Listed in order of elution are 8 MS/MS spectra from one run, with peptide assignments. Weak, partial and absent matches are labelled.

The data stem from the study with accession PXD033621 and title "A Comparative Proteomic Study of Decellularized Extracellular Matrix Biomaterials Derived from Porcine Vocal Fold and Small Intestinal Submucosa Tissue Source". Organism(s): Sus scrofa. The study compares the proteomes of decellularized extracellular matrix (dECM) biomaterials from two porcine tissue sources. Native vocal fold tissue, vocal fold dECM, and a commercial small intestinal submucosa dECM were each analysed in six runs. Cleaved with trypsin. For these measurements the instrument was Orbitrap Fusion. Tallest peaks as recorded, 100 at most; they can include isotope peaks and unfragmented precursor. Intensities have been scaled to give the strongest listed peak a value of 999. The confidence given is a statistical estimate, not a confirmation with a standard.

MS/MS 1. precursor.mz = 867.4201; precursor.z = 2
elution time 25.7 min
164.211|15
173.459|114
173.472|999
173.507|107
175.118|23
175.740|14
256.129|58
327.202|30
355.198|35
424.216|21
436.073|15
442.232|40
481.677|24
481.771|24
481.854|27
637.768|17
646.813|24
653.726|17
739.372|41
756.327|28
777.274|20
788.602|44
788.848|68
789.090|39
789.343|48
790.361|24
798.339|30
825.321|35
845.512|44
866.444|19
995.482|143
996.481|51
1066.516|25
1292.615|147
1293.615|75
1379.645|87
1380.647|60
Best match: SPAVSPEAPPAEQDPNK (good)
Peaks accounted for:
| m/z | ion |
|---|---|
| 995.482 | y9 |
| 1066.516 | y10 |
| 1292.615 | y12 |
| 646.813 | y12²⁺ |
| 1379.645 | y13 |
| 256.129 | b3 |
| 355.198 | b4 |
| 442.232 | b5 |
| 739.372 | b8 |
| 424.216 | b5-H2O |
| 327.202 | a4 |
| 996.481 | y9+i |
| 1293.615 | y12+i |
| 1380.647 | y13+i |

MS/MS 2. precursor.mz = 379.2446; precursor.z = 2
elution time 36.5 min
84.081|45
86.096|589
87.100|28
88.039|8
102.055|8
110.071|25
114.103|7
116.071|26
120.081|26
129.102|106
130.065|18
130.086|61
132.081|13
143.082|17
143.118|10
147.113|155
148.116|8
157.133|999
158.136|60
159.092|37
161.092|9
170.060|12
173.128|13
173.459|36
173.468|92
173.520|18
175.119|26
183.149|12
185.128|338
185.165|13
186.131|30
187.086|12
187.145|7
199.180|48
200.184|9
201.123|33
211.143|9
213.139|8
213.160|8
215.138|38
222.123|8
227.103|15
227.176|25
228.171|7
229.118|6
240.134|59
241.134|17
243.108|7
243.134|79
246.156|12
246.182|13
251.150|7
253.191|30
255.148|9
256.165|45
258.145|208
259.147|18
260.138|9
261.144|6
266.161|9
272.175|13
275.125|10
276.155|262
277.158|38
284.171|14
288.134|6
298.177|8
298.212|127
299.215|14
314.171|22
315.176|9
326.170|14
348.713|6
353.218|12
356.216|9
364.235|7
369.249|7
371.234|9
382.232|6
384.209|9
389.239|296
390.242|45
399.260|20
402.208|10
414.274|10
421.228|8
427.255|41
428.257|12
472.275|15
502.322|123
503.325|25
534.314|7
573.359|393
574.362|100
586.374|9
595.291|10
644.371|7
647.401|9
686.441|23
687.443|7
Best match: ALAIIEK (good) or ALALLEK (speculative)
These differ only by I and L, which have the same mass.
Peaks accounted for, taking the likeliest candidate:
| m/z | ion |
|---|---|
| 147.113 | y1 |
| 276.155 | y2 |
| 389.239 | y3 |
| 502.322 | y4 |
| 573.359 | y5 |
| 686.441 | y6 |
| 185.128 | b2 |
| 256.165 | b3 |
| 369.249 | b4 |
| 129.102 | y1-H2O |
| 130.086 | y1-NH3 |
| 258.145 | y2-H2O |
| 157.133 | a2 |
| 228.171 | a3 |
| 199.180 | int. II-CO |
| 215.138 | int. IE-CO |
| 227.176 | int. II |
| 243.134 | int. IE |
| 298.212 | int. LAI |
| 356.216 | int. IIE |
| 427.255 | int. AIIE |
| 84.081 | immonium K-NH3 |
| 86.096 | immonium L/I |
| 102.055 | immonium E |
| 87.100 | immonium L/I+i |
| 148.116 | y1+i |
| 158.136 | a2+i |
| 186.131 | b2+i |
| 200.184 | int. II-CO+i |
| 259.147 | y2-H2O+i |
| 277.158 | y2+i |
| 299.215 | int. LAI+i |
| 390.242 | y3+i |
| 428.257 | int. AIIE+i |
| 503.325 | y4+i |
| 574.362 | y5+i |
| 687.443 | y6+i |

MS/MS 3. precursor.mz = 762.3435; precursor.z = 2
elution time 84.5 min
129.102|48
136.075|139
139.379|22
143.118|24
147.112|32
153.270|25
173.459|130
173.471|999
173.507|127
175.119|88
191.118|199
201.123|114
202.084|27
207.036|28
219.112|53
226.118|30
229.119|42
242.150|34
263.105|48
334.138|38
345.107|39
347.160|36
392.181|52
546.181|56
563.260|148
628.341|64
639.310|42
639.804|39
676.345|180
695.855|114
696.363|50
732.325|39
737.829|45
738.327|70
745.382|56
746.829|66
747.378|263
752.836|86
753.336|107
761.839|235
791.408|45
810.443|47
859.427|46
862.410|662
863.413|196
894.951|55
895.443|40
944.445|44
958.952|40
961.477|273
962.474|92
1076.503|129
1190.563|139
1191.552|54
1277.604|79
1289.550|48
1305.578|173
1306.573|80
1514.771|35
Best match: AFDNDVDALC[Carboxymethyl]NLR (firm)
Peaks accounted for:
| m/z | ion |
|---|---|
| 175.119 | y1 |
| 563.260 | y4 |
| 676.345 | y5 |
| 747.378 | y6 |
| 862.410 | y7 |
| 961.477 | y8 |
| 1076.503 | y9 |
| 1190.563 | y10 |
| 1305.578 | y11 |
| 219.112 | b2 |
| 334.138 | b3 |
| 944.445 | y8-NH3 |
| 546.181 | b5-NH3 |
| 191.118 | a2 |
| 753.336 | precursor-H2O²⁺ |
| 263.105 | int. FD |
| 345.107 | int. DND |
| 863.413 | y7+i |
| 962.474 | y8+i |
| 1306.573 | y11+i |

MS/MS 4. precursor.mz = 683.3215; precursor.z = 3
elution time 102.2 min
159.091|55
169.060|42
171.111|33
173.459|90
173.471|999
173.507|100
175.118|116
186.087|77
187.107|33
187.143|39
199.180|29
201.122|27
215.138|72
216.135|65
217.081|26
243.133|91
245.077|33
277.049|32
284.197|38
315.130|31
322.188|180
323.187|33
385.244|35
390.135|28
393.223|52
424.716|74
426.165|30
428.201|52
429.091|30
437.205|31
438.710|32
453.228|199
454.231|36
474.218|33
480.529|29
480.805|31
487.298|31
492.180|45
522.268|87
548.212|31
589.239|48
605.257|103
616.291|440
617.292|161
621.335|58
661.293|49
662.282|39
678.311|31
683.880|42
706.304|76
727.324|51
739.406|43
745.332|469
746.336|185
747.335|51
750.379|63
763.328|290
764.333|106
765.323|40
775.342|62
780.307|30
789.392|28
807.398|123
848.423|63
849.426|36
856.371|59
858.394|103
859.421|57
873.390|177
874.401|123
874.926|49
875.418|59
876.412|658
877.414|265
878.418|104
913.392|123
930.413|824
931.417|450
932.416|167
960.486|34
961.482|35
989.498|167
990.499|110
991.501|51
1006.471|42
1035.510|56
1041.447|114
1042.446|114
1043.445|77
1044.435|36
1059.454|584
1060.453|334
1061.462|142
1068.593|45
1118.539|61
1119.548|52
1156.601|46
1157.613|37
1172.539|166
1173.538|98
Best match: SKC[Carboxymethyl]DITGLLEGQEYMFR (firm)
Peaks accounted for:
| m/z | ion |
|---|---|
| 175.118 | y1 |
| 322.188 | y2 |
| 453.228 | y3 |
| 616.291 | y4 |
| 745.332 | y5 |
| 873.390 | y6 |
| 930.413 | y7 |
| 1059.454 | y8 |
| 1172.539 | y9 |
| 216.135 | b2 |
| 492.180 | b4 |
| 605.257 | b5 |
| 706.304 | b6 |
| 763.328 | b7 |
| 876.412 | b8 |
| 438.710 | b8²⁺ |
| 989.498 | b9 |
| 1118.539 | b10 |
| 727.324 | y5-H2O |
| 856.371 | y6-NH3 |
| 913.392 | y7-NH3 |
| 1041.447 | y8-H2O |
| 858.394 | b8-H2O |
| 678.311 | a6 |
| 171.111 | int. GL |
| 186.087 | int. GQ |
| 187.143 | int. IT-CO |
| 215.138 | int. IT |
| 243.133 | int. LE |
| 277.049 | int. C[Carboxymethyl]D |
| 284.197 | int. GLL |
| 315.130 | int. EGQ |
| 385.244 | int. ITGL |
| 390.135 | int. C[Carboxymethyl]DI |
| 454.231 | y3+i |
| 617.292 | y4+i |
| 746.336 | y5+i |
| 747.335 | y5+2i |
| 764.333 | b7+i |
| 874.401 | y6+i |
| 877.414 | b8+i |
| 878.418 | b8+2i |
| 931.417 | y7+i |
| 932.416 | y7+2i |
| 990.499 | b9+i |
| 991.501 | b9+2i |
| 1042.446 | y8-H2O+i |
| 1043.445 | y8-H2O+2i |
| 1060.453 | y8+i |
| 1061.462 | y8+2i |
| 1119.548 | b10+i |
| 1173.538 | y9+i |

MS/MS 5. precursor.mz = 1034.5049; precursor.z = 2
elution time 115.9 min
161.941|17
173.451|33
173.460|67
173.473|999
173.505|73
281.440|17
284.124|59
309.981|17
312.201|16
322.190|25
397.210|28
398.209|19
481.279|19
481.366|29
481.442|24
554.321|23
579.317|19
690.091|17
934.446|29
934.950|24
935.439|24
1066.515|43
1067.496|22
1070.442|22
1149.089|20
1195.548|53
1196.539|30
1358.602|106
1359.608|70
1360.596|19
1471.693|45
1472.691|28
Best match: SLPADILYEDQQC[Carboxymethyl]LVFR (good)
Peaks accounted for:
| m/z | ion |
|---|---|
| 322.190 | y2 |
| 1066.515 | y8 |
| 1195.548 | y9 |
| 1358.602 | y10 |
| 1471.693 | y11 |
| 934.446 | y15²⁺ |
| 579.317 | b6-H2O |
| 934.950 | y15²⁺+i |
| 1359.608 | y10+i |
| 1472.691 | y11+i |

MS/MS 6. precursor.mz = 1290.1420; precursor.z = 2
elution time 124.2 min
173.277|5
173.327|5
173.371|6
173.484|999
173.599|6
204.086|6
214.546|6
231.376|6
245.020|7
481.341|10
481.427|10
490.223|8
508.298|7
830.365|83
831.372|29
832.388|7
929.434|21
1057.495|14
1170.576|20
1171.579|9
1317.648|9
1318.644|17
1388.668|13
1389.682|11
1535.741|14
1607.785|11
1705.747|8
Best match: VLPAQATEYAFAFIQVPQDEDAR (good)
Peaks accounted for:
| m/z | ion |
|---|---|
| 490.223 | y4 |
| 830.365 | y7 |
| 929.434 | y8 |
| 1057.495 | y9 |
| 1170.576 | y10 |
| 1317.648 | y11 |
| 1535.741 | y13 |
| 831.372 | y7+i |
| 1171.579 | y10+i |

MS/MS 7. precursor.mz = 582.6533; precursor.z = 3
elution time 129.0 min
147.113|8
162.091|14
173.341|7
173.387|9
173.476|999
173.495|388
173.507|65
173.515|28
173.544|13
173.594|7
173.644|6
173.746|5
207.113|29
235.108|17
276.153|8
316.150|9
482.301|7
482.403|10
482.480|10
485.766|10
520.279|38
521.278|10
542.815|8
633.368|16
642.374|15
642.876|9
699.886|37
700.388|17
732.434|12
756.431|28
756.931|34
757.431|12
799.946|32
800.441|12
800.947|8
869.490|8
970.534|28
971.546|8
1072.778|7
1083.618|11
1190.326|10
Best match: FSLDSLITHVLPFEK (good)
Peaks accounted for:
| m/z | ion |
|---|---|
| 147.113 | y1 |
| 276.153 | y2 |
| 520.279 | y4 |
| 633.368 | y5 |
| 732.434 | y6 |
| 869.490 | y7 |
| 970.534 | y8 |
| 485.766 | y8²⁺ |
| 1083.618 | y9 |
| 642.374 | y11²⁺ |
| 699.886 | y12²⁺ |
| 756.431 | y13²⁺ |
| 799.946 | y14²⁺ |
| 235.108 | b2 |
| 207.113 | a2 |
| 521.278 | y4+i |
| 642.876 | y11²⁺+i |
| 700.388 | y12²⁺+i |
| 756.931 | y13²⁺+i |
| 757.431 | y13²⁺+2i |
| 800.441 | y14²⁺+i |
| 800.947 | y14²⁺+2i |
| 971.546 | y8+i |

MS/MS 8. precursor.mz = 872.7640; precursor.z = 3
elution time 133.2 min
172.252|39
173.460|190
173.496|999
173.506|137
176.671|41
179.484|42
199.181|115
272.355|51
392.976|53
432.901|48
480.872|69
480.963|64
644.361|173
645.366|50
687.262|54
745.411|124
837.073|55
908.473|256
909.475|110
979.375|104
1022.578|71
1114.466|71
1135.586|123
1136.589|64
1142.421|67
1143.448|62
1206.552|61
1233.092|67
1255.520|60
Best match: LIPEFSEDC[Carboxymethyl]LYLNIYTPADLTK (tentative)
Peaks accounted for:
| m/z | ion |
|---|---|
| 644.361 | y6 |
| 745.411 | y7 |
| 908.473 | y8 |
| 1135.586 | y10 |
| 199.181 | a2 |
| 645.366 | y6+i |
| 909.475 | y8+i |
| 1136.589 | y10+i |